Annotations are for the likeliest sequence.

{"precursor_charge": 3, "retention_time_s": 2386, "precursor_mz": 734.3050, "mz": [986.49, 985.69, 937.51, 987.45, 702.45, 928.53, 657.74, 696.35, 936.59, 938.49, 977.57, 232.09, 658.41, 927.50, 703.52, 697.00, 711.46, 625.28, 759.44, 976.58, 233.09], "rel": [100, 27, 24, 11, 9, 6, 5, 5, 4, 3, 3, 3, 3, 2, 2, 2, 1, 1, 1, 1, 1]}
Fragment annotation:
985.69 → y17^2
702.45 → y12^2
936.59 → y17-H3PO4^2
977.57 → y8
232.09 → b2
ID: AC(+57.02)PDLQLSATS(+79.97)IS(+79.97)S(+79.97)GPTKK
Reliability: 0.10
Not ruled out: AC(+57.02)PDLQLS(+79.97)ATSIS(+79.97)S(+79.97)GPTKK (confidence 0.10); AC(+57.02)PDLQLSAT(+79.97)SIS(+79.97)S(+79.97)GPTKK (confidence 0.05); AC(+57.02)PDLQLS(+79.97)ATS(+79.97)ISS(+79.97)GPTKK (confidence 0.05)

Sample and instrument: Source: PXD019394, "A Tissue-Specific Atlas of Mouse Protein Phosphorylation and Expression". The analysed material came from Mus musculus. The sample: run type: fraction series; material: testis; extract: phosphopeptides, SCX-IMAC enrichment; fraction: 3. Proteolysis was carried out with trypsin. Acquisition details: instrument LTQ Orbitrap, fragmentation CID. Fragment masses are of low resolution, good to about 0.5 m/z.